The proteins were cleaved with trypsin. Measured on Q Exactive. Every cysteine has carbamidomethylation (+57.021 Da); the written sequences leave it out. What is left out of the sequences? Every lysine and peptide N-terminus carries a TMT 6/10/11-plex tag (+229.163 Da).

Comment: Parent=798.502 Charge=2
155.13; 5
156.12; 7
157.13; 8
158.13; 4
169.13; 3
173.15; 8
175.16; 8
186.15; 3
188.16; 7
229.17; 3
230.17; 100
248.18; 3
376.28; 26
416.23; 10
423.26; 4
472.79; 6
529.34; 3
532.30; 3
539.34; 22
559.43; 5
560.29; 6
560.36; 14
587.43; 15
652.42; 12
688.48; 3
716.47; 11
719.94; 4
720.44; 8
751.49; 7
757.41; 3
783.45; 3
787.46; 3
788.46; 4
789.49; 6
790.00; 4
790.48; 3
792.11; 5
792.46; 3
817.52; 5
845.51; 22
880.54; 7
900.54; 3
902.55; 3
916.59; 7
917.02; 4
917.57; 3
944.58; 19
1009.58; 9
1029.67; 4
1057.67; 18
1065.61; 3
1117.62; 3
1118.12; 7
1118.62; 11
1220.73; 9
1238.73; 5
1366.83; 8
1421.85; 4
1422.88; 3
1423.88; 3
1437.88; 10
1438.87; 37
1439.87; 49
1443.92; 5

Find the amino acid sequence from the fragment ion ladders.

From precursor m/z 798.502 and charge 2+, the neutral mass comes to 1594.989 Da.

y series (read from the C-terminus; start 19.018, water plus a proton):
y1 376.28: +357.26 = K(+229.16)
y2 539.34: +163.06 = Y
y3 652.42: +113.08 = L/I
y4 751.49: +99.07 = V
y5 880.54: +129.05 = E
y6 1009.58: +129.04 = E
The gap from the last y ion to the whole peptide (MH+) is 586.42, which corresponds to K(+229.16) with the terminal +229.16

b series, N-terminal residue first, counted from a proton (1.007):
b1 587.43: +586.42 = K(+229.16) with the terminal +229.16
b2 716.47: +129.04 = E
b3 845.51: +129.04 = E
b4 944.58: +99.07 = V
b5 1057.67: +113.09 = L/I
b6 1220.73: +163.06 = Y
From the last b ion up to MH+ less water: 357.26 = K(+229.16)

Spectrum assigned to KEEVIYK (calc. 1594.990 Da). The ladders do not distinguish L from I.

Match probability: 99%
Peak identities: 230.17 [intact tag], 376.28 [y1], 472.79 [b4++], 529.34 [b5++], 539.34 [y2], 559.43 [a1], 587.43 [b1], 652.42 [y3], 716.47 [b2], 751.49 [y4], 789.49 [parent-H2O++], 817.52 [a3], 845.51 [b3], 880.54 [y5], 916.59 [a4], 944.58 [b4], 1009.58 [y6], 1029.67 [a5], 1057.67 [b5], 1220.73 [b6]